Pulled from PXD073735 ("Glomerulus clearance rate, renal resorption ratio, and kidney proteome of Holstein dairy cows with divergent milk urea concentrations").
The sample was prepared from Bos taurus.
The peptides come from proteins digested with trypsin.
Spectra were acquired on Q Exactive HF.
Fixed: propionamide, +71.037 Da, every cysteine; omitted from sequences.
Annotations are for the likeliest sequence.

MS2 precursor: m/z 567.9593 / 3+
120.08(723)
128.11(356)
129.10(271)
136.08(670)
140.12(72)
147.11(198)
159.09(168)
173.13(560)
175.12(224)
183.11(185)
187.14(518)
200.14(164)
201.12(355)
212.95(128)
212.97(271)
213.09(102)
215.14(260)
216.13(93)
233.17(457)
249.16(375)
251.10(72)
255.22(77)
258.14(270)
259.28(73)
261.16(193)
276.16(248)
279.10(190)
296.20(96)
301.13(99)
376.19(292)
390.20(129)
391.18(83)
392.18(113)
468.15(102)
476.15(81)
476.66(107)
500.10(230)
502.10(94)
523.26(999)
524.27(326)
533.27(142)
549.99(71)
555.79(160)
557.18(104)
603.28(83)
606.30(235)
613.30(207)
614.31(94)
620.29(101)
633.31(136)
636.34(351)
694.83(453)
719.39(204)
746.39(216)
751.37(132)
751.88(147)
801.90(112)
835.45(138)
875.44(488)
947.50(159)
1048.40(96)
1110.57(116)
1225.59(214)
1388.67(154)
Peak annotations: y1 +K at 147.11 | y2 +E at 276.16 | y3 +D at 391.18 | y5 +SK at 606.30 | y6 +L at 719.39 | y8 +DL at 947.50 | y9 +Y at 1110.57 | y9²⁺ at 555.79 | y10 +D at 1225.59 | y10²⁺ at 613.30 | y11²⁺ +Y at 694.83 | y12²⁺ +L at 751.37 | y13²⁺ +T at 801.90 | b2 +VT at 201.12 | y1-H2O at 129.10 | y2-H2O at 258.14 | b2-H2O at 183.11 | b3-H2O at 296.20 | a2 at 173.13 | int LYD at 392.18 | int YDYD at 557.18 | Y immonium at 136.08 | y12²⁺ M+1 at 751.88
Putative IDs:
1. VTLYDYDLLSKDEK (0.99)
Molecular formula: C77H120N16O27 | Explained intensity: 37% | Bonds covered: 11 of 13 | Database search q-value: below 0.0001 | Source protein: Dysferlin (DYSF, A6QQP7) | Location: 1672-1685 | Taxon: Bos taurus | Neutral mass: 1700.856 Da